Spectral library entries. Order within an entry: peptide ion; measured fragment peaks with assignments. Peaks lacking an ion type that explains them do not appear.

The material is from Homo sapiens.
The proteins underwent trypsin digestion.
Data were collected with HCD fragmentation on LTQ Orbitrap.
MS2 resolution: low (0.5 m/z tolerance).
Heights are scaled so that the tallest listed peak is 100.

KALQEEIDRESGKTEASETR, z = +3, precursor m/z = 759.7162
<peaks>
Mz 200.17 Int 11 <b2>
Mz 276.17 Int 50 <y2>
Mz 295.25 Int 10 <b3-H2O>
Mz 313.23 Int 18 <b3>
Mz 542.28 Int 15 <b9++ or a5>
Mz 563.25 Int 20 <y5>
Mz 650.37 Int 10 <b11++>
Mz 675.81 Int 28 <y12++>
Mz 692.37 Int 15 <y6>
Mz 693.54 Int 17 <y18+++>
Mz 733.24 Int 12 <y13++>
Mz 742.90 Int 11 <b13++>
Mz 754.03 Int 44 <p-H2O+++>
Mz 775.44 Int 10 <y7-H2O>
Mz 789.91 Int 15 <y14++>
Mz 793.36 Int 27 <y7>
Mz 794.28 Int 13 <y7 M+1>
Mz 854.41 Int 31 <y15++>
Mz 918.95 Int 53 <y16++>
Mz 927.42 Int 11 <b8>
Mz 983.45 Int 57 <y17++>
Mz 1039.99 Int 76 <y18++>
Mz 1075.52 Int 100 <y19++>
</peaks>
Confidence: 99%